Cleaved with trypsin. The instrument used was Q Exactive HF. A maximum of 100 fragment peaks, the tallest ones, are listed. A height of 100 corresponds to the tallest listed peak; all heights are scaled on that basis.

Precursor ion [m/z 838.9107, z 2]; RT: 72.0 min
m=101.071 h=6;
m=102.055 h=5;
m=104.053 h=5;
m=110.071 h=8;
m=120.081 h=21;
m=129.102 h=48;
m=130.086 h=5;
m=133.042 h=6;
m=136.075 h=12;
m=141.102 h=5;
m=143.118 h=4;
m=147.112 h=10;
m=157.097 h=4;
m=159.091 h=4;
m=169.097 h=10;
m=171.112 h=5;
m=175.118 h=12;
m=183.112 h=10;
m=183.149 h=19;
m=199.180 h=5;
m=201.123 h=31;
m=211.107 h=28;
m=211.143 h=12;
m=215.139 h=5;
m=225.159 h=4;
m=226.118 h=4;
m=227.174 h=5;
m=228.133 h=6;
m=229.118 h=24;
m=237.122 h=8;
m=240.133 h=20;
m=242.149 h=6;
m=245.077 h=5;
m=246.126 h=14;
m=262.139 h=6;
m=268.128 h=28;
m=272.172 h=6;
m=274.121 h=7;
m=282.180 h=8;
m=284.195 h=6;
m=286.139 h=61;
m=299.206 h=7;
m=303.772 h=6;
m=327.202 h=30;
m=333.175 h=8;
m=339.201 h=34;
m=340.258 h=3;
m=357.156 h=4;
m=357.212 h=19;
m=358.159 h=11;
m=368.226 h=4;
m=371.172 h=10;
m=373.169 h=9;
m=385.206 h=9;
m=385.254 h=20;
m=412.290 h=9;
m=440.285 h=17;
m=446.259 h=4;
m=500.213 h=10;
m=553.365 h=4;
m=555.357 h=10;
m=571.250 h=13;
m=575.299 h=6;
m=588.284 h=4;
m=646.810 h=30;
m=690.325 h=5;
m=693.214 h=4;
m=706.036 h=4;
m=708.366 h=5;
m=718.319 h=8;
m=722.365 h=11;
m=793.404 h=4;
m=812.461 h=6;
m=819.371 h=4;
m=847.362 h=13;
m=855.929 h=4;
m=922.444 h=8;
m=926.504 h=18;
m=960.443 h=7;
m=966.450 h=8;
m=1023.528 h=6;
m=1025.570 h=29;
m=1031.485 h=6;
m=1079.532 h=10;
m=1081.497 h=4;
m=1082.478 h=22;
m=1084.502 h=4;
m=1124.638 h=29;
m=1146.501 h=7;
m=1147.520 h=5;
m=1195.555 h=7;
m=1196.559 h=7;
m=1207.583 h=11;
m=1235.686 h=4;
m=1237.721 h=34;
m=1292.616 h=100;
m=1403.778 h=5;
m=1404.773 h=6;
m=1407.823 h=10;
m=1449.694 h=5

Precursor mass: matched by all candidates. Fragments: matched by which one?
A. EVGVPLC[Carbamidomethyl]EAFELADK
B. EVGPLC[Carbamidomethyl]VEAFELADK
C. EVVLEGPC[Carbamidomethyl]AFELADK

EVGVPLC[Carbamidomethyl]EAFELADK, candidate A. b and y ions matched to peaks: 15 for A, 10 for B and 8 for C.

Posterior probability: 99%
Assigned peaks: a1 = 102.055, F immonium = 120.081, y1-H2O = 129.102, y1-NH3 = 130.086, C(cam) immonium = 133.042, y1 = 147.112, a2 = 201.123, b2-H2O = 211.107, b2 = 229.118, y2 = 262.139, b3-H2O = 268.128, b3 = 286.139, y3 = 333.175, a4 = 357.212, int. PLC[Carbamidomethyl] = 371.172, b4 = 385.206, y4 = 446.259, int. PLC[Carbamidomethyl]E = 500.213, int. PLC[Carbamidomethyl]EA = 571.250, y5 = 575.299, y11^2 = 646.810, int. PLC[Carbamidomethyl]EAF = 718.319, y6 = 722.365, y7 = 793.404, y8 = 922.444, y9 = 1082.478, b10-H2O = 1084.502, y10 = 1195.555, y10+i = 1196.559, y11 = 1292.616